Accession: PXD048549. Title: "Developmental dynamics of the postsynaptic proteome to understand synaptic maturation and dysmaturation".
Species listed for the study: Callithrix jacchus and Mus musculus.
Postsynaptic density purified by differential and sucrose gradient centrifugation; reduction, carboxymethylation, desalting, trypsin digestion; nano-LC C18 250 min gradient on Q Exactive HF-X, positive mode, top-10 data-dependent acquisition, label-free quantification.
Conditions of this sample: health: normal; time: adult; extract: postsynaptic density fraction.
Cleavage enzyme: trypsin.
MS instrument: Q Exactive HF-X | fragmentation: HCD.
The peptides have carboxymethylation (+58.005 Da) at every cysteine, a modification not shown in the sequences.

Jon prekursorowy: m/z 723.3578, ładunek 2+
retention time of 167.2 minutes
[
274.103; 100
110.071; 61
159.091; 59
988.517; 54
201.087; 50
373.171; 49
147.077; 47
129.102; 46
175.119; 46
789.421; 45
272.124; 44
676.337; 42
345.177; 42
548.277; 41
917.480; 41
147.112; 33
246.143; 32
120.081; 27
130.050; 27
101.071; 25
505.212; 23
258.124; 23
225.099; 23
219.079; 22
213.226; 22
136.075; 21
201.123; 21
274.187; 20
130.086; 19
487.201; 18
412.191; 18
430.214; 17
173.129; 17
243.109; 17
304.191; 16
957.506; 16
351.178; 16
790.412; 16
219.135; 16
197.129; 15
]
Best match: AEAWAQLQGSSAAR
How sure: confident
Other contenders: none
Chemical formula: C61H96N20O21 | Precursor mass error: -3.3 ppm | Explained intensity: 35% | Cleavages seen: 8 of 13
Ion assignments:
- 101.071: imm. Q
- 159.091: imm. W
- 175.119: y1
- 201.087: b2
- 272.124: b3
- 548.277: y6
- 676.337: y7
- 789.421: y8
- 917.480: y9
- 988.517: y10